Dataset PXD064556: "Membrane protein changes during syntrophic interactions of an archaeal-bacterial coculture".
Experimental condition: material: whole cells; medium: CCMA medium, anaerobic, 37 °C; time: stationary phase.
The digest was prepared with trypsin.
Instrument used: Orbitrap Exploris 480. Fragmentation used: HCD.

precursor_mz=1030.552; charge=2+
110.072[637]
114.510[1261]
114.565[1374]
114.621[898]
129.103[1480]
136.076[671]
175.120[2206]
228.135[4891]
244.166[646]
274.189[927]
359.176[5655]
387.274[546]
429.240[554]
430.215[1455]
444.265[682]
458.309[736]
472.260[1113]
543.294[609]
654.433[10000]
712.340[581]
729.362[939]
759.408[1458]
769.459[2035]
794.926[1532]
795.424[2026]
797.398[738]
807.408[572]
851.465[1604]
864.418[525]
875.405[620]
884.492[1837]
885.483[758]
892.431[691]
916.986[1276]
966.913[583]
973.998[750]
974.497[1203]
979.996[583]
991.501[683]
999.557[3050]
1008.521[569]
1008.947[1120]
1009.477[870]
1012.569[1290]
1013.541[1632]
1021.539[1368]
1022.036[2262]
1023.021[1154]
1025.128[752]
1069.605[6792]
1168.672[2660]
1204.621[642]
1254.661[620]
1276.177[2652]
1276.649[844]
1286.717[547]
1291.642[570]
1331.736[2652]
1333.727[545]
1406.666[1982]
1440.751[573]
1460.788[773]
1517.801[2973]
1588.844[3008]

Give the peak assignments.
654.43 -> y6 | 1069.61 -> y10 | 359.18 -> b3 | 228.14 -> b2 | 1588.84 -> y15 | 1517.80 -> y14 | 1168.67 -> y11 | 1331.74 -> y12 | 1022.04 -> parent-NH3 2+ | 175.12 -> y1 | 769.46 -> y7 | 795.42 -> y15 2+ M+1 | 1406.67 -> b13 | 884.49 -> y8 | 851.47 -> y16 2+ | 794.93 -> y15 2+ | 759.41 -> y14 2+ | 430.22 -> int. NMIA | 1021.54 -> parent-H2O 2+ | 916.99 -> y17 2+ | 974.50 -> y18 2+ M+1 | 472.26 -> b4 | 729.36 -> b7 | 274.19 -> y2 | 1460.79 -> y13 | 974.00 -> y18 2+ | 458.31 -> y4 | 892.43 -> b8 | 991.50 -> b9 | 444.27 -> a4 | 136.08 -> immonium Y | 875.41 -> b8-NH3 | 543.29 -> b5 | 712.34 -> b7-NH3 | 1291.64 -> b12 | 387.27 -> y3

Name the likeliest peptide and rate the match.
- LNMIAGEYVGKDDPVAIVR [99%]